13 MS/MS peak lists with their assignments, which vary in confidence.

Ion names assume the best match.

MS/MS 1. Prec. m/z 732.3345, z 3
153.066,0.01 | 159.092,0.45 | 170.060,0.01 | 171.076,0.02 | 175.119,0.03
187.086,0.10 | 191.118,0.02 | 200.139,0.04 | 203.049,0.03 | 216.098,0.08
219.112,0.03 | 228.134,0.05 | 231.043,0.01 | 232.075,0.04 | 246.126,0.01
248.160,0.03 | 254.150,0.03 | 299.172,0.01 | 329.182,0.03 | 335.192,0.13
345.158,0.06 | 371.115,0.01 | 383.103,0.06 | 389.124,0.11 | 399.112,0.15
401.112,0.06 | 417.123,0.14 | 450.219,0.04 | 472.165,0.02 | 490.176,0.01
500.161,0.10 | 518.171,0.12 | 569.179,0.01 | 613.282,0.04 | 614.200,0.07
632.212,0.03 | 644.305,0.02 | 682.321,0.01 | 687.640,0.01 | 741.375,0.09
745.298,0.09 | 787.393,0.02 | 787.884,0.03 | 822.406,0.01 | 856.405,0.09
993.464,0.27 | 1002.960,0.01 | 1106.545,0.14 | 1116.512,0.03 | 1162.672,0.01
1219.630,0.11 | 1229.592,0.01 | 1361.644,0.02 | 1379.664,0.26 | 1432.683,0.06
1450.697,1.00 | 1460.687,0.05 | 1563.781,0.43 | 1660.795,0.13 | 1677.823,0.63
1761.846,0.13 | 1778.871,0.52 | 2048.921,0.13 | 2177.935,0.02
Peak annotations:
internal-NI-CO 200.139
a2 203.049
internal-TN 216.098
internal-NI 228.134
b2 231.043
internal-AC[Carbamidomethyl] 232.075
y2 248.160
internal-NIA 299.172
internal-TNI 329.182
y3 335.192
internal-IAC[Carbamidomethyl] 345.158
a3 389.124
b3-H2O 399.112
b3 417.123
y4 450.219
a4 490.176
b4-H2O 500.161
b4 518.171
y5 613.282
b5-H2O 614.200
b5 632.212
y6 741.375
b6 745.298
y7 856.405
y8 993.464
y9 1106.545
y10 1219.630
y11-H2O 1361.644
y11 1379.664
y12-H2O 1432.683
y12 1450.697
y13 1563.781
y14-NH3 1660.795
y14 1677.823
y15-NH3 1761.846
y15 1778.871
Peptide call: C[Pyro-carbamidomethyl]SWTNIAC[Carbamidomethyl]LLHDKYDSTK
Confidence in the match: 75%
Next best: nothing close

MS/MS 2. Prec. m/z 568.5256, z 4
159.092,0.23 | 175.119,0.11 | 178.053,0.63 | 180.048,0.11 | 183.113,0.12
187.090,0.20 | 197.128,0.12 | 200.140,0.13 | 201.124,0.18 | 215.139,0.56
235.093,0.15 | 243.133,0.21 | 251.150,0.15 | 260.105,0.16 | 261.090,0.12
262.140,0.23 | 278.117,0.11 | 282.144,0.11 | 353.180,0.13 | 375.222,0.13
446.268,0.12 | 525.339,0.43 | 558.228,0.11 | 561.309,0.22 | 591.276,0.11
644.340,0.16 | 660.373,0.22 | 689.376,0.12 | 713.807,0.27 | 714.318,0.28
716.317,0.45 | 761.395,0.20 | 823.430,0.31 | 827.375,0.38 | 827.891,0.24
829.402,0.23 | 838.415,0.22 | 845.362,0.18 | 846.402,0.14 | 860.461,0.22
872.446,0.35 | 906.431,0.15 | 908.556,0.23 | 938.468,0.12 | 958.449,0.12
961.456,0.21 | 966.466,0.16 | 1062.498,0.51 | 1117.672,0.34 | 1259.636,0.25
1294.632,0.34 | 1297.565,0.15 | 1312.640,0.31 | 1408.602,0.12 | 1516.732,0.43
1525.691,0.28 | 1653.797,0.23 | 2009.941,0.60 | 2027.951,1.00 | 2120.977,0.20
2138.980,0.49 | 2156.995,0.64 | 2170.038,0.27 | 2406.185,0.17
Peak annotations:
a2 215.139
b2 243.133
y2 262.140
y3 375.222
y10-H2O^2+ 591.276
y7-NH3 829.402
y15^2+ 906.431
b8 958.449
y8 961.456
y9 1062.498
y11-H2O 1294.632
y11 1312.640
y17-H2O 2009.941
y17 2027.951
y18-H2O 2138.980
y18 2156.995
Peptide call: LESELDRDIHTDDEVQLDK isolated at M+1
Confidence in the match: 85%
Next best: nothing close

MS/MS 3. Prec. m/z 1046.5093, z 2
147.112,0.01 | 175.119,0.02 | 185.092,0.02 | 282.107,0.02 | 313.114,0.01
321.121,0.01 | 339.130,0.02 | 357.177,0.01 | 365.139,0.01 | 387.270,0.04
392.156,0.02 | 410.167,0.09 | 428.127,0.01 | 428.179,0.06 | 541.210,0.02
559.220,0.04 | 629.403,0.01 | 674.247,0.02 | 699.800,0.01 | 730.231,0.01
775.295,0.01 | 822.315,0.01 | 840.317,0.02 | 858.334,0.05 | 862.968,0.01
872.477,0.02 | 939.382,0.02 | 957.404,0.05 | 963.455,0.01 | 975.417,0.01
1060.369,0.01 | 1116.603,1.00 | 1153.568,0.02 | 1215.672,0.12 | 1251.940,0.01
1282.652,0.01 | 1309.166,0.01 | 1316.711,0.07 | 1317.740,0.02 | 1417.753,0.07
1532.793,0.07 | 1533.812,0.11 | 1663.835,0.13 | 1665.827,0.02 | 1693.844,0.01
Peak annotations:
y1 175.119
internal-PS 185.092
b4-H2O 339.130
internal-NEL 357.177
y3 387.270
b5-H2O 410.167
b5 428.179
b6-H2O 541.210
b6 559.220
y5 629.403
b7 674.247
b8 775.295
b9-H2O 858.334
y7 872.477
b10-H2O 957.404
b10 975.417
y9 1116.603
y10 1215.672
y11 1316.711
y12 1417.753
y13 1532.793
y14 1663.835
Peptide call: DGPSAMDTTVPFNELEVLR isolated at M+1
Confidence in the match: 99%
Next best: nothing close

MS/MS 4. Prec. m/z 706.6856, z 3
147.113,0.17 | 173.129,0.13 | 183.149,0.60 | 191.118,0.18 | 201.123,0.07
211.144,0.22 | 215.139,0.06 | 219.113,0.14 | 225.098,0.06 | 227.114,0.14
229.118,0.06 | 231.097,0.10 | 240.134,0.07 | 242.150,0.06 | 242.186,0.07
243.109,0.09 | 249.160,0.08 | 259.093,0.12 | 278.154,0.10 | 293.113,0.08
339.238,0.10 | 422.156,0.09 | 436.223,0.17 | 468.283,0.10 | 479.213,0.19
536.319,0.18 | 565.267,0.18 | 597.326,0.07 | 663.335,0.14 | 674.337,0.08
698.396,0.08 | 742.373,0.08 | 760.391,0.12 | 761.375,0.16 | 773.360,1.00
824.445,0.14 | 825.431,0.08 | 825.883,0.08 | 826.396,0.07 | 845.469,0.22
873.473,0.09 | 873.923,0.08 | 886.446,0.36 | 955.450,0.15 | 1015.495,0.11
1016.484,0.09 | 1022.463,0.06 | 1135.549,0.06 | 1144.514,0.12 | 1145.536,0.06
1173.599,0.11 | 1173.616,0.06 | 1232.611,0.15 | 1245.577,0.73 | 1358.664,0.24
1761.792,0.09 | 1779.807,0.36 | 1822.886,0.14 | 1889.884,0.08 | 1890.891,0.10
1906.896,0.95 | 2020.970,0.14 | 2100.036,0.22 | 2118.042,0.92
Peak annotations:
y1 147.113
a2 183.149
b2 211.144
internal-IT 215.139
internal-TE 231.097
internal-LK 242.186
internal-EE 259.093
y2 278.154
internal-EY 293.113
b3 339.238
internal-EEY 422.156
y4 436.223
b4 468.283
y5 565.267
b5 597.326
y17^3+ 674.337
b6-H2O 742.373
b6 760.391
y13^2+ 761.375
y7 773.360
y14^2+ 825.883
b7 873.473
y8 886.446
y9 1015.495
y10 1144.514
b10 1232.611
y11 1245.577
y12 1358.664
y15-H2O 1761.792
y15 1779.807
b16-H2O 1822.886
y16-H2O 1889.884
y16-NH3 1890.891
y17 2020.970
p 2118.042
Peptide call: PLKEEYITEEIHAEGTMK
Confidence in the match: 99%
Next best: nothing close

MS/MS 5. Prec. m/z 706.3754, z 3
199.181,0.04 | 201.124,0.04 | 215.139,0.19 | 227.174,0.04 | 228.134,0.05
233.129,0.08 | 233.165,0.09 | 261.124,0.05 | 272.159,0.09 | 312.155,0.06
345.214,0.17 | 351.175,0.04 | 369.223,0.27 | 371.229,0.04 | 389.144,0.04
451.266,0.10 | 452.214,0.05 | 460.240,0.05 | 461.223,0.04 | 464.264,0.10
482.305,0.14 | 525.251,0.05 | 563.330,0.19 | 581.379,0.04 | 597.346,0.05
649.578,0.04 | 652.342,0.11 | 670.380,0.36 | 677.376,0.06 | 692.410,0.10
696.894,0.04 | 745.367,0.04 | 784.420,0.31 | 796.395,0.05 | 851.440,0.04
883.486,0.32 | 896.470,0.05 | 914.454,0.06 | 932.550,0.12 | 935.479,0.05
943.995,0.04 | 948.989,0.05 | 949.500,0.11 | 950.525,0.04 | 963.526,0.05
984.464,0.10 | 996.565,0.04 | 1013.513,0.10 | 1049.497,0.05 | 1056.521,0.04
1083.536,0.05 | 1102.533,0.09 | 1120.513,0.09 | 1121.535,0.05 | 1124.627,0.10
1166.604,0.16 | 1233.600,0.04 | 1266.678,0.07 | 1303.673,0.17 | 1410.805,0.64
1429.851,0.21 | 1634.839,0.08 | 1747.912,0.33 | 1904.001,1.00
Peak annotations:
internal-GLT 272.159
y3 345.214
b4-NH3 389.144
y4 460.240
y6 670.380
y7 784.420
y8 883.486
y9 996.565
b11 1049.497
b12-H2O 1102.533
b12 1120.513
y11 1124.627
b13 1233.600
Peptide call: QGYGLTEATAGAIVNPIDPTK isolated at M+1
Confidence in the match: 90%
Next best: nothing close

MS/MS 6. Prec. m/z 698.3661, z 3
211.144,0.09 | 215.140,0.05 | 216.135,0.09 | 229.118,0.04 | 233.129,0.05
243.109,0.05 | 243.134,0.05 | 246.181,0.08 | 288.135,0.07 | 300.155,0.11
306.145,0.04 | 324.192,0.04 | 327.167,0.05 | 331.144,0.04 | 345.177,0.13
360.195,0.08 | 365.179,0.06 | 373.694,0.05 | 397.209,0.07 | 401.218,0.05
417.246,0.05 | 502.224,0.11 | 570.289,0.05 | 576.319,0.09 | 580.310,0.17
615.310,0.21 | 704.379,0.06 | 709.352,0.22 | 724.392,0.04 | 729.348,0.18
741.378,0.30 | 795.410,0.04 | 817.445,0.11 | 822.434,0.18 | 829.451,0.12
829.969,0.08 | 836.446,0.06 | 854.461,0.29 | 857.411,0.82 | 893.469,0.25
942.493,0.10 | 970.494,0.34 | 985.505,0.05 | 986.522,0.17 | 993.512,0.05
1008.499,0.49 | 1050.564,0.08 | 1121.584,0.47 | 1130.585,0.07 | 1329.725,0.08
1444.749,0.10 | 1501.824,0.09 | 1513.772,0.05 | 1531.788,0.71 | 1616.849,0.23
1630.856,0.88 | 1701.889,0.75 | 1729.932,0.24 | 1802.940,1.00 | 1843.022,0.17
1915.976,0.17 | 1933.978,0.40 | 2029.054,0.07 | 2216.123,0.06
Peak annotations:
internal-IDA 300.155
b6^2+ 365.179
y3 417.246
b4 502.224
y4 580.310
b5 615.310
y5 709.352
b6 729.348
y6 822.434
b7 857.411
y7 893.469
b8 970.494
y8 1008.499
y9 1121.584
Peptide call: REESINQIIDALEYLER isolated at M+2
Confidence in the match: 99%
Next best: nothing close

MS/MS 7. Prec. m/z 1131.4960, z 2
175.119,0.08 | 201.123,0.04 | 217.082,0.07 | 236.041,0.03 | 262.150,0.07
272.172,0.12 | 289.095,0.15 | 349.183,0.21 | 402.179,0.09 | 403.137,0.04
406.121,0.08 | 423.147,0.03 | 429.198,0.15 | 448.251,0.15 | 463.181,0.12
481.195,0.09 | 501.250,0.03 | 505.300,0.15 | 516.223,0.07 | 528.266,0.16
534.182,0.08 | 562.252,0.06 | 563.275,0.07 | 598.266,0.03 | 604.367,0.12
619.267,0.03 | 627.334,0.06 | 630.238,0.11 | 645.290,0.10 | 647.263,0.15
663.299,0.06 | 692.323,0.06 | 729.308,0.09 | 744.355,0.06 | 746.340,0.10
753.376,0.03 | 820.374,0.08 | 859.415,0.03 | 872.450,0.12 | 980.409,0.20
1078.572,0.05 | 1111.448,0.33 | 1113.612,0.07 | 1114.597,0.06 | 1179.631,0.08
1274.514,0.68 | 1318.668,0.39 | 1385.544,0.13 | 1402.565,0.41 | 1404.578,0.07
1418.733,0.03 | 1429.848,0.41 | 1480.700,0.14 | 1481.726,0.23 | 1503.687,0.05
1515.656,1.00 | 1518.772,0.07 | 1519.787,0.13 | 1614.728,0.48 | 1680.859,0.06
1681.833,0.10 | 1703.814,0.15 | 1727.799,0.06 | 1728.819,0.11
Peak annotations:
y1 175.119
y2 262.150
internal-C[Carbamidomethyl]Q 289.095
y3 349.183
internal-C[Carbamidomethyl]QL 402.179
internal-NC[Carbamidomethyl]Q 403.137
b3 406.121
y4 448.251
internal-C[Carbamidomethyl]QLV 501.250
internal-NC[Carbamidomethyl]QL 516.223
b4 534.182
y5 563.275
a5 619.267
b5-NH3 630.238
b5 647.263
y6 692.323
b6-NH3 729.308
b6 746.340
y7 820.374
b7 859.415
y8 980.409
y9 1111.448
y10 1274.514
y11-NH3 1385.544
y11 1402.565
y12 1515.656
y13 1614.728
y14 1727.799
Peptide call: MNC[Carbamidomethyl]QLVLQYMC[Carbamidomethyl]QEDVSSR isolated at M+1
Confidence in the match: 99%
Next best: nothing close

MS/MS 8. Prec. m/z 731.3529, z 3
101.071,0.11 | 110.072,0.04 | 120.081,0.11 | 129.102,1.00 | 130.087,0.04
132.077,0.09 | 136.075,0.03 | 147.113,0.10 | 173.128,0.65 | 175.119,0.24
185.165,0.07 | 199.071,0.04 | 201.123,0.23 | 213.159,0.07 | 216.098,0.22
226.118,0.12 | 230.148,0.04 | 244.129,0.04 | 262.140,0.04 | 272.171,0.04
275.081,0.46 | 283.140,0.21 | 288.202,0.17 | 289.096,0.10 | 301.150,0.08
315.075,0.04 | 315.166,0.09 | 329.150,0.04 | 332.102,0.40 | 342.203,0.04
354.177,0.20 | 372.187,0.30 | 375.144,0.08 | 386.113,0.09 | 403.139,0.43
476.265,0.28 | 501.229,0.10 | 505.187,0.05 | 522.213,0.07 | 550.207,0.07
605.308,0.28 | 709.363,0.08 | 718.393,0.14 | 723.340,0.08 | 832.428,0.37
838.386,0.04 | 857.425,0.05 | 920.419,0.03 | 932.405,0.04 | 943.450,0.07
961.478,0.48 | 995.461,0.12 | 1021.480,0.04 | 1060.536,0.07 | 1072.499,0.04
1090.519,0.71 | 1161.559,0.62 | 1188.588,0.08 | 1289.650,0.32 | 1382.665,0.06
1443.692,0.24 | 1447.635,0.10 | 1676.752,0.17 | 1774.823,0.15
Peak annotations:
immonium Q 101.071
immonium H 110.072
y1-H2O 129.102
y1-NH3 130.087
y1 147.113
a2 173.128
b2 201.123
y2-H2O 244.129
y2 262.140
y4 476.265
y5 605.308
y14^2+ 838.386
y16-NH3^2+ 943.450
y17^2+ 995.461
y12 1447.635
y15 1774.823
Peptide call: SLSQVVESHTC[Carbamidomethyl]QQTETLDK isolated at M+2
Confidence in the match: 80%
Next best: nothing close

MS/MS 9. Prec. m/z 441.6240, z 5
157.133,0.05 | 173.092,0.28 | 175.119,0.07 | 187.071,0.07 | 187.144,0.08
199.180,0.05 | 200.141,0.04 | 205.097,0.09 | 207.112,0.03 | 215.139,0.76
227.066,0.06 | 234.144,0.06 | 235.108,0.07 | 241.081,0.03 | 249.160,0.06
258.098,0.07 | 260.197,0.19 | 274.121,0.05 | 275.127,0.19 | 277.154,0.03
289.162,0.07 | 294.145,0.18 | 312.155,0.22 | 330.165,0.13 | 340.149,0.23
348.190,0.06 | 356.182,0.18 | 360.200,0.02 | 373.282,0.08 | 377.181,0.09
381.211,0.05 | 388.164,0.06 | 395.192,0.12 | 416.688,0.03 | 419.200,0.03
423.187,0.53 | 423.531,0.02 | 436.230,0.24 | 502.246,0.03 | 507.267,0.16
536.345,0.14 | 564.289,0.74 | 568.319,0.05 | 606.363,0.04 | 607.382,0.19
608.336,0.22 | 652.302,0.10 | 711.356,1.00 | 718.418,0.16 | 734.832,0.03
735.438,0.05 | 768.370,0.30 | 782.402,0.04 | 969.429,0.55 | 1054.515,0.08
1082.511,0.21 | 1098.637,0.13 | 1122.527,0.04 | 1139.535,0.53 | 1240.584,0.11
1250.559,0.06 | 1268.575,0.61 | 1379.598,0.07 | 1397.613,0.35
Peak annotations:
y3^2+ 187.144
y2 260.197
b2 275.127
internal-TDL-H2O 312.155
internal-TDL 330.165
internal-AYI 348.190
b3-H2O 356.182
y3 373.282
b6^2+ 377.181
b11^3+ 423.531
b4 502.246
y4 536.345
y5 607.382
y6-NH3 718.418
b13^2+ 734.832
y6 735.438
b8 969.429
a9 1054.515
b9 1082.511
b10 1139.535
a11 1240.584
b11-H2O 1250.559
b11 1268.575
b12-H2O 1379.598
b12 1397.613
Peptide call: HHVQNHTDLGEEAQAYILK isolated at M+1
Confidence in the match: 99%
Next best: nothing close

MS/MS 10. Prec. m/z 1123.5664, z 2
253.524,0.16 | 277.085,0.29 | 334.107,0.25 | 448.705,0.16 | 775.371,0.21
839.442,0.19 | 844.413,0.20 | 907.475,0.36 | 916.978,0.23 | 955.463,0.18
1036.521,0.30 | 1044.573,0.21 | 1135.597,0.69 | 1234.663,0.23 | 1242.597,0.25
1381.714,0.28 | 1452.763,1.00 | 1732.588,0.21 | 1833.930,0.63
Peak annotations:
b8-H2O 775.371
y9 907.475
y10 1036.521
y11 1135.597
y12 1234.663
y13 1381.714
y14 1452.763
Peptide call: YGSAVDTVAFVVEGAEAVVYAK isolated at M+1
Confidence in the match: 90%
Next best: nothing close

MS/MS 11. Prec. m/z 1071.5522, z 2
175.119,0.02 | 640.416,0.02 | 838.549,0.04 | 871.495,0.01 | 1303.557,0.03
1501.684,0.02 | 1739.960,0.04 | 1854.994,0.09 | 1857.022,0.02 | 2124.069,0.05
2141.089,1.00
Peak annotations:
y1 175.119
y6 640.416
y8 838.549
b12 1303.557
b14 1501.684
y16 1739.960
y17 1854.994
p 2141.089
Peptide call: GNDDRSTVQTNDVVPAIIAR isolated at M+1
Confidence in the match: 90%
Next best: nothing close

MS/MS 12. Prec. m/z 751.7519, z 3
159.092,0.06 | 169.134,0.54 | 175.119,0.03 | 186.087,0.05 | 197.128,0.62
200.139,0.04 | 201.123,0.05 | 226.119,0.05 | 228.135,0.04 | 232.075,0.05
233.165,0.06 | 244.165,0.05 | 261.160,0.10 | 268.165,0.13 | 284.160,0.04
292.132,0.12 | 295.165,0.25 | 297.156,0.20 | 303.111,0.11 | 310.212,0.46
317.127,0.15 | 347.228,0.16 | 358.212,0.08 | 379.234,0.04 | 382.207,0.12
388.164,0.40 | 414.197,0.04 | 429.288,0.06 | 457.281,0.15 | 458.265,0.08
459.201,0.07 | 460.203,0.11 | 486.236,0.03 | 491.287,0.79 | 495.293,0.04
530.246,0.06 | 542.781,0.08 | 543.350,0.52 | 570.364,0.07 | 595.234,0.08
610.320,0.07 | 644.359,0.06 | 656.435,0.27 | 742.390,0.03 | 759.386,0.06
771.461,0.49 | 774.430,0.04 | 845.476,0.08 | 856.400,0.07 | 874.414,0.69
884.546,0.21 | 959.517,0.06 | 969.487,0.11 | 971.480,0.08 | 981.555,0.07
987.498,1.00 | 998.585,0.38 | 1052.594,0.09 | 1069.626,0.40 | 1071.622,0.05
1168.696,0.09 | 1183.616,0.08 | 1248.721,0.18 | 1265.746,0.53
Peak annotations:
internal-PV-CO 169.134
internal-AN 186.087
internal-PV 197.128
internal-NL-CO 200.139
internal-IS 201.123
internal-NL 228.135
internal-PVA 268.165
internal-PVS 284.160
internal-IPV 310.212
y3 347.228
internal-PVAN 382.207
internal-ANLD 414.197
b4 458.265
y9-NH3^2+ 491.287
internal-PVANL 495.293
b10^2+ 542.781
y5 543.350
internal-PVANLD 610.320
b6 644.359
y6 656.435
b7 759.386
y7 771.461
y16-H2O^2+ 845.476
b8-H2O 856.400
b8 874.414
y8 884.546
b9-H2O 969.487
y9-NH3 981.555
b9 987.498
y9 998.585
y10-NH3 1052.594
y10 1069.626
y11 1168.696
b11 1183.616
y12-NH3 1248.721
y12 1265.746
Peptide call: KSEISVDDIPVANLDLPVSLK isolated at M+1
Confidence in the match: 99%
Next best: nothing close

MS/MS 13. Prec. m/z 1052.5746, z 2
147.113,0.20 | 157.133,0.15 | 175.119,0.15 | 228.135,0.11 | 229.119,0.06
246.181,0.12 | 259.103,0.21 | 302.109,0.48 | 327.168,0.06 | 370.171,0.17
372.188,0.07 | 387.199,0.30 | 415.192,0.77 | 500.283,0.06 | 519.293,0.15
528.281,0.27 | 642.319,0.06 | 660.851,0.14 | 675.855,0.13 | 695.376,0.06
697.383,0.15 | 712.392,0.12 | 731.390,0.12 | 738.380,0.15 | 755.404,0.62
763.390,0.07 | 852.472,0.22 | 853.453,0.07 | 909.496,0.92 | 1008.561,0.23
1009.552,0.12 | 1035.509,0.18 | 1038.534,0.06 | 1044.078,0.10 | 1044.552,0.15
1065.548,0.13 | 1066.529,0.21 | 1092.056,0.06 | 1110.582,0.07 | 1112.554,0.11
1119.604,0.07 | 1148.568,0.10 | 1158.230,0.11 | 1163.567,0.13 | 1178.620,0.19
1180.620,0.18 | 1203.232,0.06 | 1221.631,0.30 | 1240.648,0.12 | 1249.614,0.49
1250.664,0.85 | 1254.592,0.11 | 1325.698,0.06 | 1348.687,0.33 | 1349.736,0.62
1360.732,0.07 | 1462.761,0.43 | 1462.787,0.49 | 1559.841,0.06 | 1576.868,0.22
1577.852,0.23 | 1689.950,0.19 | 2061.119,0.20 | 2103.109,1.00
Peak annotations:
y1 147.113
internal-NI 228.135
y2 246.181
b3 302.109
a4 387.199
b4 415.192
a5 500.283
y4 519.293
b5 528.281
b6 642.319
b7-NH3 738.380
b7 755.404
y7 852.472
y8 909.496
y9 1008.561
y10-NH3 1119.604
b11-NH3 1178.620
y11 1250.664
y14-NH3 1559.841
y14 1576.868
y15 1689.950
Peptide call: [Carbamyl]-SGNILNLVNQVGPHVC[Carbamidomethyl]IVK
Confidence in the match: 85%
Next best: nothing close

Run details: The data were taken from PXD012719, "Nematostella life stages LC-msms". The specimen is from Nematostella vectensis. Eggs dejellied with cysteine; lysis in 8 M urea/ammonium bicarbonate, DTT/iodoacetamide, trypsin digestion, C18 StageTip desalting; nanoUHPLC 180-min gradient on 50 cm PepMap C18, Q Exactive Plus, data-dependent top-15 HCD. Digestion enzyme: trypsin. The software merged each recognised isotope cluster into one peak at charge 1.